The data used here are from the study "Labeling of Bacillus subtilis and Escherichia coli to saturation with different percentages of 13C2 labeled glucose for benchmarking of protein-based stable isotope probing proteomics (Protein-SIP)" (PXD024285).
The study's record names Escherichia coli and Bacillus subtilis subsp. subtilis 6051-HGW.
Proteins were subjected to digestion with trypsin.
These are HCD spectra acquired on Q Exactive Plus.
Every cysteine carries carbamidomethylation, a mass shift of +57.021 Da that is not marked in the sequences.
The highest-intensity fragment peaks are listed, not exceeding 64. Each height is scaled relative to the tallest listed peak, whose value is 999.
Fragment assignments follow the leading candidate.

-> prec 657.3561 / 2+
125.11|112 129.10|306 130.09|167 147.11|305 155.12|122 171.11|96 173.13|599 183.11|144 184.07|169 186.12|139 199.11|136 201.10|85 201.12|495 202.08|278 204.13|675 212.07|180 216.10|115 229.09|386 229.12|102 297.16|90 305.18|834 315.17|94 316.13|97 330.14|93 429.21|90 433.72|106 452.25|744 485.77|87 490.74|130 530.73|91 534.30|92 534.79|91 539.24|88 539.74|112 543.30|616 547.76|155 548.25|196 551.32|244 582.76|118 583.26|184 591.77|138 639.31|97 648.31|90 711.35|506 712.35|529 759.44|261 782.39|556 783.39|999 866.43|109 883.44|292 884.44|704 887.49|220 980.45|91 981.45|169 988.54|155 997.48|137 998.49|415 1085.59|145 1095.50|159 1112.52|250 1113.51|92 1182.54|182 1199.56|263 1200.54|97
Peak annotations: 543.30 = y10++ | 201.12 = a2+ | 129.10 = y1-H2O+ | 147.11 = y1+ | 759.44 = y7+ | 887.49 = y8+ | 130.09 = y1-NH3+ | 988.54 = y9+ | 1085.59 = y10+ | 229.12 = b2+ | 534.30 = y10-H2O++ | 534.79 = y10-NH3++ | 485.77 = y9-H2O++
Peptide candidates: {"IDPTQTQNLGVK": "highly likely, 85%"}
PTMs: none
Theoretical neutral mass: 1312.6987 Da
Precursor mass error: -0.8 ppm
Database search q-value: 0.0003
Measured neutral mass: 1312.698 Da
Stretches of unproven order: I1-D2, T6-V11
Another precursor seems to contribute: LSNNTACVFTGK [z=2] - 204.13 = y2+ | 305.18 = y3+ | 315.17 = b3+ | 429.21 = b4+ | 452.25 = y4+ | 551.32 = y5+ | 711.35 = y6+ | 782.39 = y7+ | 883.44 = y8+ | 997.48 = y9+